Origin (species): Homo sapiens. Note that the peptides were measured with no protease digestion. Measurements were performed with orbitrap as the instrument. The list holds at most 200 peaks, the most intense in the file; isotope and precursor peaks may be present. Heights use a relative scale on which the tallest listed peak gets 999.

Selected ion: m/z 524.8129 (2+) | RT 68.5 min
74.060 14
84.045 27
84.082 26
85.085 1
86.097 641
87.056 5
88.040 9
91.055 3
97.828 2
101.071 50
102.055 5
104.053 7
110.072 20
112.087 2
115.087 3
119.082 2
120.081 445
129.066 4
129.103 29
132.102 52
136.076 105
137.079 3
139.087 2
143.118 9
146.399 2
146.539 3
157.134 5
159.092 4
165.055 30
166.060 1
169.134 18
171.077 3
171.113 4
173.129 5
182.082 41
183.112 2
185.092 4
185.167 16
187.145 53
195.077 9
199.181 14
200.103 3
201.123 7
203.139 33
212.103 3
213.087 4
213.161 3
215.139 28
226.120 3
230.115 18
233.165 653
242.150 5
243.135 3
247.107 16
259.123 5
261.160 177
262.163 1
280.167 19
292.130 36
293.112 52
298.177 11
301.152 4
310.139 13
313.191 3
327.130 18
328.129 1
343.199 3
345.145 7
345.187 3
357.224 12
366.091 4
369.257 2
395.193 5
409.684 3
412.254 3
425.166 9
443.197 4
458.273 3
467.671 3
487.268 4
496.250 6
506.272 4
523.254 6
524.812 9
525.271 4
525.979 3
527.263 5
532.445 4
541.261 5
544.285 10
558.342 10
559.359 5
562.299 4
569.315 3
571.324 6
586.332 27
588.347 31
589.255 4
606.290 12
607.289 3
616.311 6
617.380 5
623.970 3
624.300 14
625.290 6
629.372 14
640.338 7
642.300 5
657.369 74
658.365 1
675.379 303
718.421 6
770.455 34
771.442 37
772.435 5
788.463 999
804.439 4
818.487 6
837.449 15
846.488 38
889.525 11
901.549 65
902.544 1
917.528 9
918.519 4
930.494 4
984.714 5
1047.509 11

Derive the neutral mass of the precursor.
The calculation (m/z − 1.00728) × 2 returns 1047.611 Da.

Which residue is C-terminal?
L/I (leucine or isoleucine).

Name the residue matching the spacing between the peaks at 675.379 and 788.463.
It works out to 113.084, which fits leucine or isoleucine (L/I) (residue mass 113.084).

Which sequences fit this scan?
FIISRTQAL (secure, 99%)

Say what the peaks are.
  74.060 imm(T)
  84.045 imm(Q-NH3)
  86.097 imm(L/I)
  101.071 imm(Q)
  112.087 imm(R-NH3)
  120.081 imm(F)
  132.102 y1+
  173.129 internal-IS-CO
  183.112 internal-IS-H2O
  200.103 internal-QA
  201.123 internal-IS
  203.139 y2+
  212.103 internal-TQ-H2O
  230.115 internal-TQ
  233.165 a2+
  261.160 b2+
  262.163 b2+ 13C
  301.152 internal-TQA
  345.187 internal-SRT
  357.224 internal-ISR
  458.273 internal-ISRT
  524.812 precursor++
  571.324 y5-NH3+
  588.347 y5+
  617.380 b5+
  657.369 y6-H2O+
  675.379 y6+
  718.421 b6+
  770.455 y7-H2O+
  771.442 y7-NH3+
  788.463 y7+
  818.487 a7+
  846.488 b7+
  889.525 a8+
  901.549 y8+
  902.544 y8+ 13C
  917.528 b8+